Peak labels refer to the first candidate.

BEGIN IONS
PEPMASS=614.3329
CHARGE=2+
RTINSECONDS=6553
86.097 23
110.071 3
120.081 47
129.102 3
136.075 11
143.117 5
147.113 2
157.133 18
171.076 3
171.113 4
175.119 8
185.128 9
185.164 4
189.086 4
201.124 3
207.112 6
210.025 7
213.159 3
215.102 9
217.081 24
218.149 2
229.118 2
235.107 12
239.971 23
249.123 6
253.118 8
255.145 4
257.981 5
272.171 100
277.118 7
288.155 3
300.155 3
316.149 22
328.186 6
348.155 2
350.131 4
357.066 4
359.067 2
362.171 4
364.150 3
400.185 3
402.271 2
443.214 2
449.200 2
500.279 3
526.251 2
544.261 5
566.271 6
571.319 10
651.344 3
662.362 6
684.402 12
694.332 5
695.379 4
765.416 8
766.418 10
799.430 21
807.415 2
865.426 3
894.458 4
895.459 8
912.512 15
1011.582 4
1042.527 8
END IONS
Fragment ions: 175.119 [y1 +R], 272.171 [y2 +P], 500.279 [y4 +ID], 571.319 [y5 +A], 684.402 [y6 +L], 799.430 [y7 +D], 912.512 [y8 +L], 1011.582 [y9 +V], 217.081 [b2 +TD], 316.149 [b3 +V], 544.261 [b5 +LD], 255.145 [y2-NH3], 526.251 [b5-H2O], 189.086 [a2], 288.155 [a3], 157.133 [internal-LA-CO], 185.128 [internal-LA], 185.164 [internal-VL-CO], 201.124 [internal-LD-CO], 213.159 [internal-VL], 215.102 [internal-DV], 229.118 [internal-LD], 300.155 [internal-DLA], 328.186 [internal-DVL], 443.214 [internal-DVLD], 86.097 [immonium L/I]
Best hit: TDVLDLAIDPR - 99%
Mods: none
Formula: C53H90N14O19
Error: +0.5 ppm
Bond coverage: 8 of 10
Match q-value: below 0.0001
Protein: Membrane protein insertase YidC (yidC, Q9HT06)
Taxon: Pseudomonas aeruginosa
Neutral mass: 1226.651 Da
Residues whose order the peaks leave open: T1-D2, I8-D9

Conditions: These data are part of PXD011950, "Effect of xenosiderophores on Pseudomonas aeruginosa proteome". Species: Pseudomonas aeruginosa PAO1. Conditions of this sample: strain: PAO1; material: cell lysate; medium: iron-starvation medium. Digestion protease: trypsin. Data were collected on Q Exactive.